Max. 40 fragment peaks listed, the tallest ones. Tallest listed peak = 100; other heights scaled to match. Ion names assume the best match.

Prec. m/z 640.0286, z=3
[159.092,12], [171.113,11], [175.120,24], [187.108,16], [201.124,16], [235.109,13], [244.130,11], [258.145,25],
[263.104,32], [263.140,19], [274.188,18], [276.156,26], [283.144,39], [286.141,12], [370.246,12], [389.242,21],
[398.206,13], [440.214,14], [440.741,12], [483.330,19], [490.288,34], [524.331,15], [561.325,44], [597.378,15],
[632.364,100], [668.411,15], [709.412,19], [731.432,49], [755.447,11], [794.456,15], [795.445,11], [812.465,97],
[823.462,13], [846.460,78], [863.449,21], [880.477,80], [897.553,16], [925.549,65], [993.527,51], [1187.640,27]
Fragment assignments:
- 276.156: y2 +EK
- 389.242: y3 +I
- 490.288: y4 +T
- 561.325: y5 +A
- 632.364: y6 +A
- 731.432: y7 +V
- 846.460: y8 +D
- 993.527: y9 +F
- 370.246: b4
- 483.330: b5 +I
- 597.378: b6 +N
- 668.411: b7 +A
- 755.447: b8 +S
- 812.465: b9 +G
- 925.549: b10 +L
- 1187.640: b12 +FD
- 258.145: y2-H2O
- 794.456: b9-H2O
- 795.445: b9-NH3
- 897.553: a10
- 171.113: internal GI
- 235.109: internal FD-CO
- 244.130: internal AAT
- 263.104: internal FD
- 286.141: internal DVA
Proposed sequence: KAGIINASGLFDVAATIEK
ID confidence: confident, 99%
PTMs: none | Chemical formula: C86H144N22O27 | Calculated mass: 1917.0571 Da | Matched intensity: 71% | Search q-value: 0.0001 | Measured neutral mass: 1917.064 Da | Residues the ladder does not order: K1-I4, E18-K19

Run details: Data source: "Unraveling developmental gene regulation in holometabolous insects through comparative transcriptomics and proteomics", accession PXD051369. Organism: Bombyx mori. Experimental condition: material: whole animal; time: pupa, day 3 post-pupation; stage: pupa. The protease here was trypsin. Fragmentation by HCD; spectra measured on Orbitrap Exploris 480.